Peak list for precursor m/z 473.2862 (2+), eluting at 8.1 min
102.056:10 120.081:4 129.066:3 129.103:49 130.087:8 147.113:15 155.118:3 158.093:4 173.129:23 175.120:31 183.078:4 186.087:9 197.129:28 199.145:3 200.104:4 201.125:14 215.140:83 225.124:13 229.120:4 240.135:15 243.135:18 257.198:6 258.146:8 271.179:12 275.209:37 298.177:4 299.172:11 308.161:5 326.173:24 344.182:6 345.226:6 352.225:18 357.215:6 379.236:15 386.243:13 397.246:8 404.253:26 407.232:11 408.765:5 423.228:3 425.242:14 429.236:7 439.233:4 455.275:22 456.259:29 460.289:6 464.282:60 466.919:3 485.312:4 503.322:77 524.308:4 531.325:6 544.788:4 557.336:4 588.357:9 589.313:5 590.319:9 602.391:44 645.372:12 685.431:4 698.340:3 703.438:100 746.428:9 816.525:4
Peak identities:
| m/z | ion |
|---|---|
| 147.113 | y1 +K |
| 275.209 | y2 +K |
| 404.253 | y3 +E |
| 503.322 | y4 +V |
| 602.391 | y5 +V |
| 703.438 | y6 +T |
| 352.225 | y6^2 |
| 816.525 | y7 +L |
| 408.765 | y7^2 |
| 243.135 | b2 +EL |
| 344.182 | b3 +T |
| 129.103 | y1-H2O |
| 130.087 | y1-NH3 |
| 257.198 | y2-H2O |
| 386.243 | y3-H2O |
| 485.312 | y4-H2O |
| 685.431 | y6-H2O |
| 225.124 | b2-H2O |
| 326.173 | b3-H2O |
| 425.242 | b4-H2O |
| 524.308 | b5-H2O |
| 102.056 | a1 |
| 215.140 | a2 |
| 464.282 | prec-H2O^2 |
| 173.129 | int(TV-CO) |
| 199.145 | int(VV) |
| 201.125 | int(TV) |
| 229.120 | int(VE) |
| 240.135 | int(EK-H2O) |
| 258.146 | int(EK) |
| 357.215 | int(VEK) |
| 429.236 | int(TVVE) |
Putative peptide: ELTVVEKK [0.99]
Modifications: none
Chemical formula: C42H76N10O14
Monoisotopic mass: 944.5542 Da
Precursor error: +3.8 ppm
Explained intensity: 71%
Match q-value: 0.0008
Residues whose order the peaks leave open: none

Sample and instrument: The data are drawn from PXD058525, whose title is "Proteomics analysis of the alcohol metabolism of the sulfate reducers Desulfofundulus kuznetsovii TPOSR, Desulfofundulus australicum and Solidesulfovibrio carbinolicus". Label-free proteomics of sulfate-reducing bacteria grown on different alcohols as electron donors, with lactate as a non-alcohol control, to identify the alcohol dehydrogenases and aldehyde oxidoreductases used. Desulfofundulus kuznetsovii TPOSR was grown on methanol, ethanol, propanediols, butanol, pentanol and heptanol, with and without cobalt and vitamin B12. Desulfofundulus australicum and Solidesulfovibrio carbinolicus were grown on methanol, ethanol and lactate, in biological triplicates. The sample: material: cells; genotype: wild type; treatment: electron donor: ethanol; dose: 20 mM; medium: sulfate basal medium with cobalt and vitamin B12; time: mid-exponential phase. Protease for the digest: trypsin. Recorded with HCD fragmentation (instrument: Orbitrap Exploris 480).